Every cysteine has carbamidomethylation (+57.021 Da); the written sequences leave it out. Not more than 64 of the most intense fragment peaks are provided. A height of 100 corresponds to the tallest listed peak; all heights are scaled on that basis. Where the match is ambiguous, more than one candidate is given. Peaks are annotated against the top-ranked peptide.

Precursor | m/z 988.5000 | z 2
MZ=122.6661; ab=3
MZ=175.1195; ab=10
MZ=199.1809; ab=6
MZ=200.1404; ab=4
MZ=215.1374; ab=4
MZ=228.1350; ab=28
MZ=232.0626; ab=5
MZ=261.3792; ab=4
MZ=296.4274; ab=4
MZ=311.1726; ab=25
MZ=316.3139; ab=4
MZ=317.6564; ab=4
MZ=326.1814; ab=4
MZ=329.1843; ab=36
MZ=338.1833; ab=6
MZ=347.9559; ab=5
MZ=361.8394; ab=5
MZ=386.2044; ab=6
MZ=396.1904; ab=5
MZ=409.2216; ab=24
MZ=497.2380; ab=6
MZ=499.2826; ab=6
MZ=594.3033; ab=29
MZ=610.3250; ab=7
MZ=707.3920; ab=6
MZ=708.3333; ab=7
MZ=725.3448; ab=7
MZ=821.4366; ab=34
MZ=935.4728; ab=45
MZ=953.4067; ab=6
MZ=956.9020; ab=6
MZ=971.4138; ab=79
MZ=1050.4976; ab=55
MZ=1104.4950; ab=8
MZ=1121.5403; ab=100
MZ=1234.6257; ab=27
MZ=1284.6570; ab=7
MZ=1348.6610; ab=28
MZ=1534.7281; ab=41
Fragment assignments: 175.1195 y1 +R; 338.1833 y2 +Y; 409.2216 y3 +A; 594.3033 y5 +GQ; 707.3920 y6 +L; 821.4366 y8 +GG; 935.4728 y9 +N; 1050.4976 y10 +D; 1121.5403 y11 +A; 1234.6257 y12 +I; 1348.6610 y13 +N; 1534.7281 y15 +GE; 228.1350 b2 +IN; 329.1843 b3 +T; 499.2826 b5 +LG; 1104.4950 y11-NH3; 311.1726 b3-H2O; 610.3250 b6-H2O; 725.3448 b7-NH3; 200.1404 a2; 386.2044 internal NTLG
Putative peptide: INTLGENIADNGGLGQAYR 99%
Calculated monoisotopic mass: 1974.9759 Da
Protein: Neprilysin (MME, P08473)
Residues: 642-660
Neutral mass: 1974.985 Da
Order not fixed by the main ion series: I1-N2, G15-Q16

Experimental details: In terms of species, the sample is from Homo sapiens. The data were collected using HCD fragmentation.